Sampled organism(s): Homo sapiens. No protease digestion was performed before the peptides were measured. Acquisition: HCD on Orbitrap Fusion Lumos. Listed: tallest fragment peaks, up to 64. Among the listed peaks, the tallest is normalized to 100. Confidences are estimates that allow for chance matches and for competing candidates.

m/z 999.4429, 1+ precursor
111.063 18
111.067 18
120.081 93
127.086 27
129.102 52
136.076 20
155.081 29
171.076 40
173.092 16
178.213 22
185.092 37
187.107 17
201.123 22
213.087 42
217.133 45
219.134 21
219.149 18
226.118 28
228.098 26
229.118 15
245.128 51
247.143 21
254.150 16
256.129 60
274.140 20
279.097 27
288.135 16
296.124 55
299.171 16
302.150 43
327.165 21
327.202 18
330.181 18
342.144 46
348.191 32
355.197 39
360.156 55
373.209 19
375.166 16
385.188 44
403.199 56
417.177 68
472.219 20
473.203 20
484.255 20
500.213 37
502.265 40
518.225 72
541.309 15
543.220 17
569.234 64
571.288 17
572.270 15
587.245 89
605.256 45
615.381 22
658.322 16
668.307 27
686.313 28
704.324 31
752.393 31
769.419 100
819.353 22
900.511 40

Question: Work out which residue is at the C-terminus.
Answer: Tyrosine, i.e. Y.

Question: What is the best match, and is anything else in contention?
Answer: DPFGTSVNY
How sure: 99%

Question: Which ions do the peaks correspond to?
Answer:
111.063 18 ?
111.067 18 ?
120.081 93 imm(F)
127.086 27 ?
129.102 52 ?
136.076 20 imm(Y)
155.081 29 ?
171.076 40 ?
173.092 16 ?
178.213 22 ?
185.092 37 a2
187.107 17 ?
201.123 22 ?
213.087 42 b2
217.133 45 ?
219.134 21 ?
219.149 18 ?
226.118 28 ?
228.098 26 ?
229.118 15 ?
245.128 51 ?
247.143 21 ?
254.150 16 ?
256.129 60 ?
274.140 20 ?
279.097 27 ?
288.135 16 ?
296.124 55 y2
299.171 16 ?
302.150 43 int(PFG)
327.165 21 ?
327.202 18 ?
330.181 18 ?
342.144 46 ?
348.191 32 ?
355.197 39 ?
360.156 55 b3
373.209 19 ?
375.166 16 ?
385.188 44 ?
403.199 56 int(PFGT)
417.177 68 b4
472.219 20 ?
473.203 20 ?
484.255 20 ?
500.213 37 b5-H2O
502.265 40 ?
518.225 72 b5
541.309 15 ?
543.220 17 ?
569.234 64 ?
571.288 17 ?
572.270 15 ?
587.245 89 b6-H2O
605.256 45 b6
615.381 22 ?
658.322 16 ?
668.307 27 ?
686.313 28 b7-H2O
704.324 31 b7
752.393 31 ?
769.419 100 ?
819.353 22 ?
900.511 40 ?

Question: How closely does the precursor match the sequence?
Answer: Taking 999.4418 as the calculated m/z, the error equals +1.1 ppm.

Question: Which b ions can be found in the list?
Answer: b2, b3, b4, b5, b6 and b7.

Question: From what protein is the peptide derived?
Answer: tRNA (guanine(27)-N(2))-dimethyltransferase (TRMT1L, Q7Z2T5), residues 373 to 381.